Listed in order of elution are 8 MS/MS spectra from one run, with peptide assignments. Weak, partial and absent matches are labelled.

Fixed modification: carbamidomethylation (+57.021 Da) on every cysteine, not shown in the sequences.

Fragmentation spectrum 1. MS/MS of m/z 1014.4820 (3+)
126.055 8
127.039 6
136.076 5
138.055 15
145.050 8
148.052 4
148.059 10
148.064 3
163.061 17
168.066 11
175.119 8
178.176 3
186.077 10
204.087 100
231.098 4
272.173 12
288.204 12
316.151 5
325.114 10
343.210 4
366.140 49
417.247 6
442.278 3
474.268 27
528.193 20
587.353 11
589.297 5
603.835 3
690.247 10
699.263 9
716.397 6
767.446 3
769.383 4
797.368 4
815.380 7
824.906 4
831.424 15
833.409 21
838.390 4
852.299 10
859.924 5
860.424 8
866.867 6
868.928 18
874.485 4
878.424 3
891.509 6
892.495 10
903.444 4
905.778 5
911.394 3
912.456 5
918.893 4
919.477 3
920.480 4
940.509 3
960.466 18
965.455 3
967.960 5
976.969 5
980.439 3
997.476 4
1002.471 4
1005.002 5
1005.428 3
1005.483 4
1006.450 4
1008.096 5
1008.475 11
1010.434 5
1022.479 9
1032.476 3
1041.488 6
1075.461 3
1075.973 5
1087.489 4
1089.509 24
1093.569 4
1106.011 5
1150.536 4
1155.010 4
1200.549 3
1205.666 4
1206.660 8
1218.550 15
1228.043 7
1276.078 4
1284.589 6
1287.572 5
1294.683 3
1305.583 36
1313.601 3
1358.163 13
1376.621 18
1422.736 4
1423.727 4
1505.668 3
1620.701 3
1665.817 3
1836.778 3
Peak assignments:
ion	m/z
y1+	175.119
y2+	288.204
y3+	417.247
y4+	474.268
y5+	587.353
y6+	716.397
y7+	831.424
y8+	960.466
y9+	1089.509
y10+	1218.550
y11+	1305.583
y12+	1376.621
y13+	1505.668
b8+	892.495
b10+	1093.569
b11+	1206.660
b11++	603.835
b13+	1422.736
b15+	1665.817
b15++	833.409
b16++	868.928
b18++	976.969
b19++	1041.488
b20++	1106.011
b22++	1228.043
b23++	1284.589
y10-H2O+	1200.549
y11-H2O+	1287.572
b8-H2O+	874.485
b15-NH3++	824.906
b16-H2O++	859.924
b16-NH3++	860.424
b17-H2O++	903.444
b18-H2O++	967.960
b19-H2O++	1032.476
b21-NH3++	1155.010
b23-NH3++	1276.078
prec-H2O+++	1008.475
int(Q(+0.98)T)	231.098
b13+ 13C	1423.727
Suggested sequence: AVQHLQ(+0.98)TISNLSENQ(+0.98)ASEEEDELGELR
Posterior probability: 0.30
Other possibilities: AVQHLQ(+0.98)TISNLSEN(+0.98)QASEEEDELGELR (prob. 0.20); AVQ(+0.98)HLQTISNLSENQ(+0.98)ASEEEDELGELR (prob. 0.15); AVQ(+0.98)HLQTISNLSEN(+0.98)QASEEEDELGELR (prob. 0.10)
Positional isomers that this scan does not fully resolve.
Observed mass: 3040.424 Da

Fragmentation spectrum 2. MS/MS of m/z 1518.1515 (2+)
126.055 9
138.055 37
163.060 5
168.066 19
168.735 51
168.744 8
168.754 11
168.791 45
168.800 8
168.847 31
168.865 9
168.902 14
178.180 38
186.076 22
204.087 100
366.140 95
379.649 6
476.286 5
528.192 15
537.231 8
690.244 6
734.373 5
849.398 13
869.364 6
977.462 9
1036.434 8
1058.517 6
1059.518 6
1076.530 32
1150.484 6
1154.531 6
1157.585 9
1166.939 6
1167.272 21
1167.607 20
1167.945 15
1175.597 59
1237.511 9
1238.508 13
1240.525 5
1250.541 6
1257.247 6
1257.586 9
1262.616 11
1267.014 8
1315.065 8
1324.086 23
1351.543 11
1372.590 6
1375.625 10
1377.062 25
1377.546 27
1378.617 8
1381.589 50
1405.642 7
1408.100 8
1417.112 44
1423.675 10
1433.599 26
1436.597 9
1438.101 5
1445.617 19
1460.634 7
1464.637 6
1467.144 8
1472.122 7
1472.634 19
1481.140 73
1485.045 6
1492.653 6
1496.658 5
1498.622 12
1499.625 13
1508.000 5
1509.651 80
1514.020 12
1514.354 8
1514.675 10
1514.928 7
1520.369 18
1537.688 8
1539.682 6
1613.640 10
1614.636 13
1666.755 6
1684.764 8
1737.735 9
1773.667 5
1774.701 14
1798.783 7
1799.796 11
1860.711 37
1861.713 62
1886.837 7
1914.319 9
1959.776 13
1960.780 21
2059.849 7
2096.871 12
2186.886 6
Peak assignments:
ion	m/z
y6+	537.231
y11+	1036.434
y12+	1150.484
y13+	1237.511
y14+	1351.543
y15+	1498.622
y16+	1613.640
y17+	1773.667
y18+	1860.711
y19+	1959.776
y21+	2186.886
b7+	734.373
b8+	849.398
b9+	977.462
b10+	1076.530
b11+	1175.597
b12+	1262.616
b14+	1537.688
b15+	1684.764
b16+	1798.783
y28-NH3++	1481.140
b10-H2O+	1058.517
b11-H2O+	1157.585
b13-NH3+	1405.642
b15-H2O+	1666.755
b24-NH3++	1315.065
b25-NH3++	1372.590
b26-NH3++	1408.100
b27-NH3++	1436.597
b28-NH3++	1472.122
prec-NH3++	1509.651
b10-H2O+ 13C	1059.518
y13+ 13C	1238.508
b28-NH3++ 13C	1472.634
y15+ 13C	1499.625
y16+ 13C	1614.636
b16+ 13C	1799.796
y18+ 13C	1861.713
y19+ 13C	1960.780
Suggested sequence: GILGYTEDQVVSCDFNSNSHSSTFDAGAG
Posterior probability: 0.90
Observed mass: 3034.288 Da

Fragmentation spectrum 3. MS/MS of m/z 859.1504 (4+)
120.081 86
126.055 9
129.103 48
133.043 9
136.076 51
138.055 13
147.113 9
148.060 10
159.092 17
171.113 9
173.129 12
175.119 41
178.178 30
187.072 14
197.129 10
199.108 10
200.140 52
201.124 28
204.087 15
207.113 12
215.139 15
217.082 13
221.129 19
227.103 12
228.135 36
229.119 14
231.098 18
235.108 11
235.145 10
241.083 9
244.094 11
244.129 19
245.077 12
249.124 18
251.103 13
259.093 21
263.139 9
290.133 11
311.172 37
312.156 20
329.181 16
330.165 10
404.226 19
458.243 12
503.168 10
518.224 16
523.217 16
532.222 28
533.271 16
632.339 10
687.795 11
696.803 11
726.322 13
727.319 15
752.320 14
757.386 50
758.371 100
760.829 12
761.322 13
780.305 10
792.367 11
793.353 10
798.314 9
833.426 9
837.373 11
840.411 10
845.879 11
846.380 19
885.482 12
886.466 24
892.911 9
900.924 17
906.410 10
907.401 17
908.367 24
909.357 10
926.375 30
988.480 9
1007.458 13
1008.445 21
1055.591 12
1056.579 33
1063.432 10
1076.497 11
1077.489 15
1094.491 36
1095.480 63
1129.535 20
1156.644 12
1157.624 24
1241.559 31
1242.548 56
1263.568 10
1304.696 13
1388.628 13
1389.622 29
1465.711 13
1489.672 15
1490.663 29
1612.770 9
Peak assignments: none made
Suggested sequence: no peptide assigned
Observed mass: 3432.572 Da

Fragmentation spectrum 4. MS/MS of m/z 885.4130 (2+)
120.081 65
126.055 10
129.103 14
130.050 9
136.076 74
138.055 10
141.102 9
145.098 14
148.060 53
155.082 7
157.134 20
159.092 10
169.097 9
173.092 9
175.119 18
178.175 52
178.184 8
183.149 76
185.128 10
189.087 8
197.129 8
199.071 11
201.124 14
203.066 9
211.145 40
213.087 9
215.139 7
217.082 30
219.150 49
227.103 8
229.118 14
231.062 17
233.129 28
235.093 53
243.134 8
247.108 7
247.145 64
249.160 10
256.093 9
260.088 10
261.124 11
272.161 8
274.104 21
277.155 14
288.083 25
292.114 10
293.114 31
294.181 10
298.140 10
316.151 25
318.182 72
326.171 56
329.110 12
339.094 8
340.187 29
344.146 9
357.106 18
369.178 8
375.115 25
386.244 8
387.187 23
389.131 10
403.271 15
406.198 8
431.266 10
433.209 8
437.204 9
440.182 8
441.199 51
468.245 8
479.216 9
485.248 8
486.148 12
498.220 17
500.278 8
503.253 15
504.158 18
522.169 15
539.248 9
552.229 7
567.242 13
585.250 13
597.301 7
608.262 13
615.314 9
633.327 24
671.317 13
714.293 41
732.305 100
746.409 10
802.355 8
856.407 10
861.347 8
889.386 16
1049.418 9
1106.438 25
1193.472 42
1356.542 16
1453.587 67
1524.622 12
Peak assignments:
ion	m/z
y1+	148.060
y2+	235.093
y3+	292.114
y5+	522.169
y7+	732.305
y8+	861.347
b2+	247.145
b3+	318.182
b4+	431.266
b6+	633.327
b7+	746.409
y1-H2O+	130.050
y2-H2O+	217.082
y3-H2O+	274.104
y4-H2O+	389.131
y5-H2O+	504.158
y7-H2O+	714.293
b6-H2O+	615.314
a2+	219.150
a4+	403.271
int(DGS)	260.088
int(AIS)	272.161
int(DDG)	288.083
int(ISD-H2O)	298.140
int(ISD)	316.151
int(PID)	326.171
int(EPI)	340.187
int(IDD)	344.146
int(DDGS)	375.115
int(AISD)	387.187
int(LYE)	406.198
int(PIDD)	441.199
int(SDLY)	479.216
int(PIDDG)	498.220
int(LYEP)	503.253
int(PIDDGS)	585.250
immonium F	120.081
immonium Y	136.076
Suggested sequence: FVAISDLYEPIDDGSE
Posterior probability: 0.99
Observed mass: 1768.811 Da

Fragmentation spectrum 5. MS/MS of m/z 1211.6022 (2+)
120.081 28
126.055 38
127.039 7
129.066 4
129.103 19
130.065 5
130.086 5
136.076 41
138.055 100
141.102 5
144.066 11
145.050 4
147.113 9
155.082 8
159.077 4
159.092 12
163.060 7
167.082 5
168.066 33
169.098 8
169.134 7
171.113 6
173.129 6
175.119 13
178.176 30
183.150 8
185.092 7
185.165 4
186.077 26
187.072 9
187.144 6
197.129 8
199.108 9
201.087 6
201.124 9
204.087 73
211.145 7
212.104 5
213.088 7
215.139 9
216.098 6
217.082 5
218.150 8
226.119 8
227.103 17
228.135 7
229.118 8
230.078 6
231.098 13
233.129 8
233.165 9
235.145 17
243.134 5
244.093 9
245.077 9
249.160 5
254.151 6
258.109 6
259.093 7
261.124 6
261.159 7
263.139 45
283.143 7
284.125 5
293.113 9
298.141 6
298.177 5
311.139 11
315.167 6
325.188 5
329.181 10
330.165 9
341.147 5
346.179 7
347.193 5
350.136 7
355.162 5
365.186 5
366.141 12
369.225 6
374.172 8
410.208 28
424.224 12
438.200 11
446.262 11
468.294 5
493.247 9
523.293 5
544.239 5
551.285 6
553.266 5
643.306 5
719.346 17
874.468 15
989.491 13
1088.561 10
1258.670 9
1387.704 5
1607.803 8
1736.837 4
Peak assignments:
ion	m/z
y1+	147.113
y2+	218.150
y3+	347.193
y4+	446.262
y9+	874.468
y10+	989.491
y11+	1088.561
y13+	1258.670
y14+	1387.704
y16+	1607.803
y17+	1736.837
b2+	263.139
b3+	410.208
b4+	523.293
y1-H2O+	129.103
y1-NH3+	130.086
y2-NH3+	201.124
y3-H2O+	329.181
y3-NH3+	330.165
a2+	235.145
int(DGG)	230.078
int(SNI)	315.167
int(YEG)	350.136
int(YFI)	424.224
int(FIYE)	553.266
immonium F	120.081
immonium Y	136.076
Suggested sequence: VYFIYEGYQ(+0.98)GLVDGGSNIVEAK
Posterior probability: 0.99
Observed mass: 2421.190 Da

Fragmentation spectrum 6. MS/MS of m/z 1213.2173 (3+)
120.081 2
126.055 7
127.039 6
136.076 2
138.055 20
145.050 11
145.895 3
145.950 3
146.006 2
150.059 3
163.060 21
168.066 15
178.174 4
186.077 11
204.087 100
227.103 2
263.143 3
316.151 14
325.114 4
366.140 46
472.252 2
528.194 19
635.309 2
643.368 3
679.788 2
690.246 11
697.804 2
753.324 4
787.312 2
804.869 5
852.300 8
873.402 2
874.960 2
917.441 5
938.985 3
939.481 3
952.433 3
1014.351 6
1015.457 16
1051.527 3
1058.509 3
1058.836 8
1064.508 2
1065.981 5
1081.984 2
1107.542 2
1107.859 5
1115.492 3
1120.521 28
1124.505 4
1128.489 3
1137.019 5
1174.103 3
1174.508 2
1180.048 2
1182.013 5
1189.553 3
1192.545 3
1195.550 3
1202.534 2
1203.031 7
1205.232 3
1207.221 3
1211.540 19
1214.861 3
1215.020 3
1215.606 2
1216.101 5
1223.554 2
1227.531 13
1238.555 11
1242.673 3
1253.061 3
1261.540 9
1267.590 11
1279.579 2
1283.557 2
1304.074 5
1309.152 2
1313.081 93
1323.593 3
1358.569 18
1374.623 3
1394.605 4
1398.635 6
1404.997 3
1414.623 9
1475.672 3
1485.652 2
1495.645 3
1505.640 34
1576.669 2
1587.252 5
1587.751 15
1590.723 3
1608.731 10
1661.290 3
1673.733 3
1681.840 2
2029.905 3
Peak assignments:
ion	m/z
y7+	873.402
y9+	1174.508
y10+	1261.540
y11+	1374.623
y12+	1475.672
y17+	2029.905
y17++	1015.457
y18++	1065.981
y21++	1223.554
b10+	1192.545
b11+	1279.579
b12+	1394.605
b12++	697.804
b14+	1608.731
b14++	804.869
b19++	1081.984
y4-NH3++	263.143
b14-H2O+	1590.723
prec-H2O+++	1207.221
immonium F	120.081
immonium Y	136.076
Suggested sequence: EALKDEYDDLSDLTPAQ(+0.98)QETLSDWDSQ(+0.98)FTFK
Posterior probability: 0.45
Other possibilities: EALKDEYDDLSDLTPAQQ(+0.98)ETLSDWDSQ(+0.98)FTFK (prob. 0.40)
Positional isomers that this scan does not fully resolve.
Observed mass: 3636.630 Da

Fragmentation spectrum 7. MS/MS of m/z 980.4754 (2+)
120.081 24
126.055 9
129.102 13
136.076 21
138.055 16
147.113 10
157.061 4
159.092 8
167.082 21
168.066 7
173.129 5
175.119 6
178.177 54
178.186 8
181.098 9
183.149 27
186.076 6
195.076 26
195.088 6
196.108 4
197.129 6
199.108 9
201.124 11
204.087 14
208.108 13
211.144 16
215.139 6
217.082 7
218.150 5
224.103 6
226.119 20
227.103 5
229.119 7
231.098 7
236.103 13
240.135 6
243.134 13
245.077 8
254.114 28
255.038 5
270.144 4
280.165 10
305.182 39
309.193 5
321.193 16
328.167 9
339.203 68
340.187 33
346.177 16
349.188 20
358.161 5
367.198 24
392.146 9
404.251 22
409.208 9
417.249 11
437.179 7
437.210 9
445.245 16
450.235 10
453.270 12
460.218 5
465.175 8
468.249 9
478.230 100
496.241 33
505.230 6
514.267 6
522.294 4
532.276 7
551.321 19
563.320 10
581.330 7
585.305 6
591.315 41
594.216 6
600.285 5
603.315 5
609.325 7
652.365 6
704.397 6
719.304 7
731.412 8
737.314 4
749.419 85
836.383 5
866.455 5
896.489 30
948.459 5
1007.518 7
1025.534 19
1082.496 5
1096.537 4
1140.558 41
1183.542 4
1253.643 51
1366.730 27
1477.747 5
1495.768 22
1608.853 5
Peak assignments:
ion	m/z
y1+	147.113
y2+	218.150
y3+	305.182
y4+	404.251
y5+	551.321
y6+	652.365
y7+	749.419
y8+	896.489
y9+	1025.534
y10+	1140.558
y11+	1253.643
y12+	1366.730
y13+	1495.768
y14+	1608.853
b2+	255.038
b4+	465.175
b5+	594.216
y1-H2O+	129.102
y2-NH3+	201.124
y7-H2O+	731.412
y9-H2O+	1007.518
y13-H2O+	1477.747
b2-H3PO4+	157.061
b3-H3PO4+	254.114
b4-H3PO4+	367.198
b5-H3PO4+	496.241
b6-H3PO4+	609.325
a4+	437.179
int(FPT-H2O)	328.167
int(PIE)	340.187
int(FPT)	346.177
int(IDE)	358.161
int(DEF)	392.146
int(PTFV)	445.245
int(PIEI)	453.270
int(IDEF)	505.230
int(PTFVS)	532.276
int(PTFVSA)	603.315
immonium F	120.081
Suggested sequence: SS(+79.97)PIEIIDEFPTFVSAK
Posterior probability: 0.85
Other possibilities: S(+79.97)SPIEIIDEFPTFVSAK (prob. 0.10)
Positional isomers that this scan does not fully resolve.
Observed mass: 1958.936 Da

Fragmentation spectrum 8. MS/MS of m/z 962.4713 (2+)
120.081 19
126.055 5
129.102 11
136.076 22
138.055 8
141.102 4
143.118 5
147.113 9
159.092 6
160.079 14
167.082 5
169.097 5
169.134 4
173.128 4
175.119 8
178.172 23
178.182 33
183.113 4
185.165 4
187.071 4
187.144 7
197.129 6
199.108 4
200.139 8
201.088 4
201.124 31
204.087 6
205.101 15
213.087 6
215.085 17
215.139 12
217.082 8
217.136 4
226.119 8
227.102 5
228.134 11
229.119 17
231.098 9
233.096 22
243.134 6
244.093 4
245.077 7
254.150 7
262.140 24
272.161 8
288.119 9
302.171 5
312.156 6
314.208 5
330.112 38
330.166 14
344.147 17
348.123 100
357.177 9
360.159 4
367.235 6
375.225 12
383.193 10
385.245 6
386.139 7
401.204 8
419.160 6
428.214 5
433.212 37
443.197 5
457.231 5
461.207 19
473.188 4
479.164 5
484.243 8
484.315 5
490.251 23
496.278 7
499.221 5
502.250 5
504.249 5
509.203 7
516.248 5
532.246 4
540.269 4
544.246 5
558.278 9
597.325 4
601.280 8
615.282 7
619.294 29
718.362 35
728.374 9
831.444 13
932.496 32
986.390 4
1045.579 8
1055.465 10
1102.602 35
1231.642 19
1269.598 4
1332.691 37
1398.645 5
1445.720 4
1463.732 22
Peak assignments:
ion	m/z
y1+	147.113
y2+	262.140
y3+	375.225
y4+	490.251
y5+	619.294
y6+	718.362
y7+	831.444
y8+	932.496
y9+	1045.579
y10+	1102.602
y11+	1231.642
y12+	1332.691
y13+	1463.732
b2+	233.096
b3+	348.123
b4+	461.207
y1-H2O+	129.102
y5-H2O+	601.280
y13-H2O+	1445.720
b2-H2O+	215.085
b3-H2O+	330.112
b4-H2O+	443.197
a2+	205.101
a4+	433.212
int(EG)	187.071
int(IT-CO)	187.144
int(IT-H2O)	197.129
int(DI-CO)	201.124
int(TE-H2O)	213.087
int(IT)	215.139
int(TD)	217.082
int(DI)	229.119
int(TE)	231.098
int(ED)	245.077
int(GIT-H2O)	254.150
int(GIT)	272.161
int(TEG)	288.119
int(TDI-H2O)	312.156
int(TIV)	314.208
int(TDI)	330.166
int(VED)	344.147
int(DIM)	360.159
int(GITI)	385.245
int(TEGI)	401.204
int(MTEG)	419.160
int(IVED)	457.231
int(EDIN(+0.98))	473.188
Suggested sequence: MTDIMTEGITIVEDIN(+0.98)K
Posterior probability: 0.99
Observed mass: 1922.928 Da

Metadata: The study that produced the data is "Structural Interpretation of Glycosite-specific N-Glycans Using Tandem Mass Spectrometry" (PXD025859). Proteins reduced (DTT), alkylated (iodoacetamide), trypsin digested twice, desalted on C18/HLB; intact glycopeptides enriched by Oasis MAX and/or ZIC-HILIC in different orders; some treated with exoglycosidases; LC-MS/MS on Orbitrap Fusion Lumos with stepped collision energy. Experimental condition: organism: Mus musculus; material: brain; treatment: sialidase. The enzyme used for digestion was trypsin. Acquired on Orbitrap Fusion Lumos with HCD.